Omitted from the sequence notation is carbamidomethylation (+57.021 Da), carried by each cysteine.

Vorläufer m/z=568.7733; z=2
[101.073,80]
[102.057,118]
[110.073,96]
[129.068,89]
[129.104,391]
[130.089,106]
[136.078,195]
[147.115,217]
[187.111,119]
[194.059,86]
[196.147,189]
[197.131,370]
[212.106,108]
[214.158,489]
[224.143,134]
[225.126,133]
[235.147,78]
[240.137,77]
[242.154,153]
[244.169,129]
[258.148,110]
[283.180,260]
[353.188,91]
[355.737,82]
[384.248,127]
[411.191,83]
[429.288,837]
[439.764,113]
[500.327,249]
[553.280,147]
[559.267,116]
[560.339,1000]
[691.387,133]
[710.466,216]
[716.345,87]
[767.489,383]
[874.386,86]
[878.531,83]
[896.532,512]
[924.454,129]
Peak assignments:
136.078: imm(Y)
553.280: y5
924.454: y8
Candidate sequences: {"(-17.03)-QTLEEGASYR": "uncertain, 60%", "anything else": "uncertain, 40%"}
Observed mass: 1135.532 Da

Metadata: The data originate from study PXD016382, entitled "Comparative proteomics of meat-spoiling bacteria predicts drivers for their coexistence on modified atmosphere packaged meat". The protease here was trypsin. Precursors were fragmented using HCD; instrument: Q Exactive HF-X.